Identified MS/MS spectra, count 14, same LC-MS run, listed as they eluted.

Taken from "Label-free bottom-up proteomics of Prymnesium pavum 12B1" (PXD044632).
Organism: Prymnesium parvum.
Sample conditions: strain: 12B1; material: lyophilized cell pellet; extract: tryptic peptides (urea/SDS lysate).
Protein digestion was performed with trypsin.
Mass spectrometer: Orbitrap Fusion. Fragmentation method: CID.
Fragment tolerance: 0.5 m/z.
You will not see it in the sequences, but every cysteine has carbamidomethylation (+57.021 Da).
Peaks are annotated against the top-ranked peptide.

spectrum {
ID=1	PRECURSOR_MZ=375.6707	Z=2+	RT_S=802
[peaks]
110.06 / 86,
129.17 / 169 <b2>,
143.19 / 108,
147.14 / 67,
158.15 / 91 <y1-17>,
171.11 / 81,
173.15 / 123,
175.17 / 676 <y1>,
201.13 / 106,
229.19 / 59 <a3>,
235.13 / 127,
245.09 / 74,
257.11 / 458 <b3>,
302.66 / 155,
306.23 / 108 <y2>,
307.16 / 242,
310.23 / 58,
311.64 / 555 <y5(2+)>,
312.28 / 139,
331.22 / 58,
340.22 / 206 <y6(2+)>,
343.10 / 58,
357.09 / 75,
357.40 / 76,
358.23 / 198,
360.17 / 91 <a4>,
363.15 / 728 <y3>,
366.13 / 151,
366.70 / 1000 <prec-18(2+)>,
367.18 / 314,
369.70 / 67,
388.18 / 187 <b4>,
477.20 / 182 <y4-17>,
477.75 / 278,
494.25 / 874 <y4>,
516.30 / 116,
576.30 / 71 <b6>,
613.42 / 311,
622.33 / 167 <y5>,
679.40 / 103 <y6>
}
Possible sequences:
- AGQMGMR - 0.99
Protein's organism: Prymnesium parvum
Measured neutral mass: 749.327 Da

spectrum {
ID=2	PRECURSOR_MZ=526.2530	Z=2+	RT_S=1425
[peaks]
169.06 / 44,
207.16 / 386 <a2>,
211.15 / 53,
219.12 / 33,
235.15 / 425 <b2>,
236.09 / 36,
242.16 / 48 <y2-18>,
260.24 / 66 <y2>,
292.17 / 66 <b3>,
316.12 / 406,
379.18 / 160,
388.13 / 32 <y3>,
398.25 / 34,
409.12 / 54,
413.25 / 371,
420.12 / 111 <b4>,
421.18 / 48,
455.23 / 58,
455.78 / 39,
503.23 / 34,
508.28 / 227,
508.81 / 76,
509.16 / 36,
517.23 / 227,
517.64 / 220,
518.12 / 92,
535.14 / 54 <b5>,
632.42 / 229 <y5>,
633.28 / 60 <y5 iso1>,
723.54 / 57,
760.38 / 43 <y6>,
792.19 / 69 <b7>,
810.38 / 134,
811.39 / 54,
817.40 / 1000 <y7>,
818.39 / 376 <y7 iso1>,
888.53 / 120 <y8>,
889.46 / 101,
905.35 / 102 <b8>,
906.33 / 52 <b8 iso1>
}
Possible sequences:
- YAGQDEQIK - 0.99
Protein's organism: Prymnesium parvum
Measured neutral mass: 1050.491 Da

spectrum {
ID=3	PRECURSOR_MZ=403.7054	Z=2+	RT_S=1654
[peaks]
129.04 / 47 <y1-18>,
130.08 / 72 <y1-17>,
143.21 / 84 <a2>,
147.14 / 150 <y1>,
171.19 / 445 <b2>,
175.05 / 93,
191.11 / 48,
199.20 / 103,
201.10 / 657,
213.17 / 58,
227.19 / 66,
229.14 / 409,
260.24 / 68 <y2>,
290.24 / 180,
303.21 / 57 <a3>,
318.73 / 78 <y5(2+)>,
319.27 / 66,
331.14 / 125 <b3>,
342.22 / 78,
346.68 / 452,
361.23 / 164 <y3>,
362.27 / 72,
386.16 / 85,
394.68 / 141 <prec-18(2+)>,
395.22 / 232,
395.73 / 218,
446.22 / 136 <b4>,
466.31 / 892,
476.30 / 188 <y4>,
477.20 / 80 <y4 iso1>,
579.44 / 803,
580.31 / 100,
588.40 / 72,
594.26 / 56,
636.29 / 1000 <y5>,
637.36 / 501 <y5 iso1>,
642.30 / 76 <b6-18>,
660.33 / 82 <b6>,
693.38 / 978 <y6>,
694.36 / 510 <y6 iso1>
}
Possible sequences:
- LGCDTLK - 0.99
Protein's organism: Prymnesium parvum
Measured neutral mass: 805.396 Da

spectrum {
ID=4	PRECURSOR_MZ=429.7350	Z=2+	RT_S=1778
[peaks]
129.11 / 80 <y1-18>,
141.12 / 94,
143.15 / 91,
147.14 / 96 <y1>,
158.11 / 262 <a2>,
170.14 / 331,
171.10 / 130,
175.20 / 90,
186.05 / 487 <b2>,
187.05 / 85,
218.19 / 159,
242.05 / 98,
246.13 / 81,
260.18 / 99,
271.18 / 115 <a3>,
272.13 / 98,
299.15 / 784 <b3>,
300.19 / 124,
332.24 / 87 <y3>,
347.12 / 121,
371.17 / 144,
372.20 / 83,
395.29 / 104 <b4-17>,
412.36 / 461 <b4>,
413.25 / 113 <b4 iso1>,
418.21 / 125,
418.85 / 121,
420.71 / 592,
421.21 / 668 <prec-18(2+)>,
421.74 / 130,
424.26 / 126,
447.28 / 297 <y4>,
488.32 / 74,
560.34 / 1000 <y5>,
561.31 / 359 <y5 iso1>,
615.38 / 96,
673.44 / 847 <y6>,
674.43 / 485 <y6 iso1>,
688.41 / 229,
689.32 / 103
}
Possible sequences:
- NALLDANK - 0.99
Protein's organism: Prymnesium parvum
Measured neutral mass: 857.455 Da

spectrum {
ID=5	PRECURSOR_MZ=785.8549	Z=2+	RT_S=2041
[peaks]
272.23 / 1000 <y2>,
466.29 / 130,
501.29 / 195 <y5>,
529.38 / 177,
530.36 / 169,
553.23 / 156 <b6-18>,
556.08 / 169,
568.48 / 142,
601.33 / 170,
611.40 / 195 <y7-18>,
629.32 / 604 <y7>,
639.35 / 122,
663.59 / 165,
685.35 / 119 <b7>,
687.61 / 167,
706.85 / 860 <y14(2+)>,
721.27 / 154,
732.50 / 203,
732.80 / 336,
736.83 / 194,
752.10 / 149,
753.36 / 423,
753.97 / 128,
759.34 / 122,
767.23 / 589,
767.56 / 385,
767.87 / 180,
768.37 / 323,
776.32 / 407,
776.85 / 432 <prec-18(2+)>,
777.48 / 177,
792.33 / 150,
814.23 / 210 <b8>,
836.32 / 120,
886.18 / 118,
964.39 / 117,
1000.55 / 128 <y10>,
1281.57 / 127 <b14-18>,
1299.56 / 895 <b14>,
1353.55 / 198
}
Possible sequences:
- ASPSDLNEQGAGGDPR - 0.90
Protein's organism: Prymnesium parvum
Measured neutral mass: 1569.695 Da

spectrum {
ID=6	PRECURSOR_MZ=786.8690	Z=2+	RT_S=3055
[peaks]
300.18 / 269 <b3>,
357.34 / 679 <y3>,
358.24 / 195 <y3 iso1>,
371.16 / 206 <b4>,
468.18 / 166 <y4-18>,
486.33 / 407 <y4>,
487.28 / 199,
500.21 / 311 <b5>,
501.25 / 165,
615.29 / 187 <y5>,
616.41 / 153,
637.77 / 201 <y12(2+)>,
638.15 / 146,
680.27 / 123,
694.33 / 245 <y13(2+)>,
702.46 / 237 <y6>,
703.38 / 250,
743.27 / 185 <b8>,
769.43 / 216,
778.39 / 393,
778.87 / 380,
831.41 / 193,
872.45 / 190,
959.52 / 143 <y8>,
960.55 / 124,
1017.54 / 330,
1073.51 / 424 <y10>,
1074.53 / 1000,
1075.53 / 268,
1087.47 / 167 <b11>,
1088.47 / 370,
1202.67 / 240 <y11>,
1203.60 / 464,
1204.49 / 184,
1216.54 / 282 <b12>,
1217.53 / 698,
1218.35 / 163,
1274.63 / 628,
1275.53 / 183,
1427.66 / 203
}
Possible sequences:
- DAIAEGGEQSEEPLK - 0.99
Protein's organism: Prymnesium parvum
Measured neutral mass: 1571.723 Da

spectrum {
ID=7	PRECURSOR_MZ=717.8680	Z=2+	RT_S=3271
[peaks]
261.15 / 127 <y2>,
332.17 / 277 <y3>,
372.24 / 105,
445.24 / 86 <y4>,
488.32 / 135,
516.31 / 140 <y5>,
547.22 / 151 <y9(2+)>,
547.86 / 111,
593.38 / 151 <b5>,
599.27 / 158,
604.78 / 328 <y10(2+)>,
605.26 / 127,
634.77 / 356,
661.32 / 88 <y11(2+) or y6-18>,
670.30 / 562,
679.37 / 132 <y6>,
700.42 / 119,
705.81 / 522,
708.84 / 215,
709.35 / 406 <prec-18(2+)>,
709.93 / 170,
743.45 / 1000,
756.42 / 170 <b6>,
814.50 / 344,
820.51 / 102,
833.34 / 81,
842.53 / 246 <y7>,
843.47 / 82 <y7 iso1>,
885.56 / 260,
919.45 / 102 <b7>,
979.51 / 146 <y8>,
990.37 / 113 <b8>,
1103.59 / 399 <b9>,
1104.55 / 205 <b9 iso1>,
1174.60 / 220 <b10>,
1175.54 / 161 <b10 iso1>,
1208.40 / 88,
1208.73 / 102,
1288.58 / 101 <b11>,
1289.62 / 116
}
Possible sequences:
- LIDNHYYAIANK - 0.99
Measured neutral mass: 1433.721 Da

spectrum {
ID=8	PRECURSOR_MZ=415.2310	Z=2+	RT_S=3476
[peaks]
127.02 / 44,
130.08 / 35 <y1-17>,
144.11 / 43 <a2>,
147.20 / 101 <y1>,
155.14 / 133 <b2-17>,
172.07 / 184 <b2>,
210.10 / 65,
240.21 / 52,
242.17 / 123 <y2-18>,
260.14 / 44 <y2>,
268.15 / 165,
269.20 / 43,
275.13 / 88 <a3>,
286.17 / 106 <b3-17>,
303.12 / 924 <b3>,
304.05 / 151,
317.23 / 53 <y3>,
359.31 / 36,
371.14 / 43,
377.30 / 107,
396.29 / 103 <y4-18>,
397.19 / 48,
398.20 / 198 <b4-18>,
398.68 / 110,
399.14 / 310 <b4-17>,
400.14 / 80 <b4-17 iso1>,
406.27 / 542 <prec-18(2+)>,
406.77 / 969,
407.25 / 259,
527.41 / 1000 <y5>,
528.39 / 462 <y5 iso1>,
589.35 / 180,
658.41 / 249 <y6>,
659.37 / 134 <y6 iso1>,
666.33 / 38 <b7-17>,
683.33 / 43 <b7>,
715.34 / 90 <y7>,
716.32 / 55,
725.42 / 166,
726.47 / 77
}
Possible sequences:
- NGMIPGIK - 0.99
Protein's organism: Prymnesium parvum
Measured neutral mass: 828.447 Da

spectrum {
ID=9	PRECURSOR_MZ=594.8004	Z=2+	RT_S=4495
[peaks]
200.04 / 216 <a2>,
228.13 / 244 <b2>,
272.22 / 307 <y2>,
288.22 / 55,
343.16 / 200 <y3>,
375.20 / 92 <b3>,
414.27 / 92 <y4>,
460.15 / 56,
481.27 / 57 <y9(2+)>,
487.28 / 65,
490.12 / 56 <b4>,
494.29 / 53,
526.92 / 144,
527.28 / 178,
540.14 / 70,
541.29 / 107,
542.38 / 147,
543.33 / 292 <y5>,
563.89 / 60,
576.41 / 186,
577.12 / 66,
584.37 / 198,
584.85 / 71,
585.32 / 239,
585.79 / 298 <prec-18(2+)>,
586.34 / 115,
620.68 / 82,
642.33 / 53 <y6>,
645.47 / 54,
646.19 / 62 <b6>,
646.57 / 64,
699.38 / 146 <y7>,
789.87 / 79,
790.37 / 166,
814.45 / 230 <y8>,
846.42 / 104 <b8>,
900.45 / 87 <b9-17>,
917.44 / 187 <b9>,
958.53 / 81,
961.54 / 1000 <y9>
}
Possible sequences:
- NIFDGVEAAPR - 0.99
Protein's organism: Prymnesium parvum
Measured neutral mass: 1187.586 Da

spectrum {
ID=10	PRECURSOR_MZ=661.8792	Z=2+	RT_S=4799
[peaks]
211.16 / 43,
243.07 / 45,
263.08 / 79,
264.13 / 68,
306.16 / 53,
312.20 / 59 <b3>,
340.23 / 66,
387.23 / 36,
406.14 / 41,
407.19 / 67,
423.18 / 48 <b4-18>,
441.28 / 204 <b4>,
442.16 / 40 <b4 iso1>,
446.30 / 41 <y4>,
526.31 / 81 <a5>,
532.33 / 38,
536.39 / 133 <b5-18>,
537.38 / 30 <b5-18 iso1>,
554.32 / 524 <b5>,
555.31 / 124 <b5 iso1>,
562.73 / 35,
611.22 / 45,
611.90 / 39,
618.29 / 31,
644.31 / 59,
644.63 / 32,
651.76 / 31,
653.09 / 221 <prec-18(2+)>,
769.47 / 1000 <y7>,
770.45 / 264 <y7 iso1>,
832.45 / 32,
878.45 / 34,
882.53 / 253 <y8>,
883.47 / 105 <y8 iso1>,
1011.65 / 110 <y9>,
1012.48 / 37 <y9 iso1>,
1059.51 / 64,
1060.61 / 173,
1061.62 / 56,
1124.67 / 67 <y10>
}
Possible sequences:
- TPLELPPEVVTK - 0.99
Protein's organism: Prymnesium parvum
Measured neutral mass: 1321.744 Da

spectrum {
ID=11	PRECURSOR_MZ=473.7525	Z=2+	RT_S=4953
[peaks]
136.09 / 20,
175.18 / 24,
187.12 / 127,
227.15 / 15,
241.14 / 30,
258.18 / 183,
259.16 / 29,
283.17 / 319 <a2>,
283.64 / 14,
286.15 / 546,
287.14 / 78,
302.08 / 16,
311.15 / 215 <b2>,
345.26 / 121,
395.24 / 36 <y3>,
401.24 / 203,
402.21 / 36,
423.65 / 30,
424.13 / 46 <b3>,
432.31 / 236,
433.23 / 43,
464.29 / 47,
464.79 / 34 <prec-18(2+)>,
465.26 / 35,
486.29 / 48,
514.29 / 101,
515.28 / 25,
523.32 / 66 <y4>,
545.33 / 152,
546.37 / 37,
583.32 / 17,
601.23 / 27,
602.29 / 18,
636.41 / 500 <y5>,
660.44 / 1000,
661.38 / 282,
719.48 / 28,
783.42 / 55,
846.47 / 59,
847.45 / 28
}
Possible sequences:
- YFLQFTK - 0.98
Protein's organism: Prymnesium parvum
Measured neutral mass: 945.490 Da

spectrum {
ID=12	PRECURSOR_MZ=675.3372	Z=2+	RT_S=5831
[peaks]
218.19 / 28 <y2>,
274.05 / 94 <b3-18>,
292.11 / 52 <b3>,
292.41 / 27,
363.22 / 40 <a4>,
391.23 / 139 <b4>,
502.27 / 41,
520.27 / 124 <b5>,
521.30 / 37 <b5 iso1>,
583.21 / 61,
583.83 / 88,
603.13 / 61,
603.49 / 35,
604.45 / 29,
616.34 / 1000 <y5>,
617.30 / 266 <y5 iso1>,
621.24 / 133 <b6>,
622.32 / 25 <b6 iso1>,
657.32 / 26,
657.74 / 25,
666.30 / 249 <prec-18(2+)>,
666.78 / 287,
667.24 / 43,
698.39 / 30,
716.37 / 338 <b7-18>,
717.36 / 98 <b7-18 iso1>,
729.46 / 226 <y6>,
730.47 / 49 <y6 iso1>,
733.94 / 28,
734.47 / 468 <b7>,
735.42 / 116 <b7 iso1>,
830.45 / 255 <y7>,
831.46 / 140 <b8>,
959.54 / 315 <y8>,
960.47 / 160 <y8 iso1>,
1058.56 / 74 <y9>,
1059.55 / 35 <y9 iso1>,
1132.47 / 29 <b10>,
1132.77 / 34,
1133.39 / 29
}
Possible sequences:
- GSFVETLPDWAK - 0.99
Protein's organism: Prymnesium parvum
Measured neutral mass: 1348.660 Da

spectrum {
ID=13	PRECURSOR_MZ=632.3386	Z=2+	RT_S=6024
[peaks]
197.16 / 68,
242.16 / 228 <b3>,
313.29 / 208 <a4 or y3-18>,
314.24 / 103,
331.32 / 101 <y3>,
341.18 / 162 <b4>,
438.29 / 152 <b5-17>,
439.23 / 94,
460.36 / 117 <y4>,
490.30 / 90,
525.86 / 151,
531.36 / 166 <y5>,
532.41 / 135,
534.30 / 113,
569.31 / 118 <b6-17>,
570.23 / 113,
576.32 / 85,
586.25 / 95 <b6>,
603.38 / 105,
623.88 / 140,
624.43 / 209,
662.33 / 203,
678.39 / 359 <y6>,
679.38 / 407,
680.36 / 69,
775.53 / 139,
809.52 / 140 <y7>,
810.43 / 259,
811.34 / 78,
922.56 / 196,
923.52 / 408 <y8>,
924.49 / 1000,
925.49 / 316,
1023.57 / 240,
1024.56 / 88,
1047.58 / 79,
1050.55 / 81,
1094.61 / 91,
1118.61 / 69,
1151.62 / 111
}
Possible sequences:
- LGAVNMFAELAK - 0.99
Protein's organism: Prymnesium parvum
Measured neutral mass: 1262.663 Da

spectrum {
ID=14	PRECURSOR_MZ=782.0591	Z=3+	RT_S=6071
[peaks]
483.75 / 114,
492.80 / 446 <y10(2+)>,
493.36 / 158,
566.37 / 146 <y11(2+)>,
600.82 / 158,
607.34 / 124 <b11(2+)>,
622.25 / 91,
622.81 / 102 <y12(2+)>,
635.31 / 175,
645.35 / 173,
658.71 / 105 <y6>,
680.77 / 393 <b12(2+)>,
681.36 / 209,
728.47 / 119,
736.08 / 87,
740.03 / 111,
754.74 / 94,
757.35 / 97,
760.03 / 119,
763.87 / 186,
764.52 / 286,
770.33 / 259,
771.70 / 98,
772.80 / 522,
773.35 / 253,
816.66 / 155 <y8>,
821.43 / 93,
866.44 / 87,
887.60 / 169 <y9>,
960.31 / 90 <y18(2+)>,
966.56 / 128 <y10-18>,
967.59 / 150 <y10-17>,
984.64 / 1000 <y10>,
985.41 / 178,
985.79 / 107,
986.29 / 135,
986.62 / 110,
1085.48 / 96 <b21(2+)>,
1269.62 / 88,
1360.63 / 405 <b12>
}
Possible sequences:
- CAPPHASTDYLFPAGTGSLLLR - 0.90
Protein's organism: Prymnesium parvum
Measured neutral mass: 2343.155 Da